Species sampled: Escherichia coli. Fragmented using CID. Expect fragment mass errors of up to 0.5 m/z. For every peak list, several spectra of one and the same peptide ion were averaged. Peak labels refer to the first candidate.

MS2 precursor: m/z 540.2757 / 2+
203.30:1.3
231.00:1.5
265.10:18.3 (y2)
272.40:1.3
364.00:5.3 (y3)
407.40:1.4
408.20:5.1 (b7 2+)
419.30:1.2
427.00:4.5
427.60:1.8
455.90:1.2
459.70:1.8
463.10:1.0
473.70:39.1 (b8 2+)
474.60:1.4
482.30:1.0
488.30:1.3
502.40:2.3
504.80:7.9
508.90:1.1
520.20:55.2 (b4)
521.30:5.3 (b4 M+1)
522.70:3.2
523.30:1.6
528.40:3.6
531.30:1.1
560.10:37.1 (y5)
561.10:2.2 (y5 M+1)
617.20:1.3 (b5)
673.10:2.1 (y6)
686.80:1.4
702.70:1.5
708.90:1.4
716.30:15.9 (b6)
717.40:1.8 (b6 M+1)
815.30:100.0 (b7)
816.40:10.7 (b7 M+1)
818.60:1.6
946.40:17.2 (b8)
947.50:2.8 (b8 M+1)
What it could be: {"KYDIPVVMD": "99%"}
Modifications: none | Intensity explained: 87%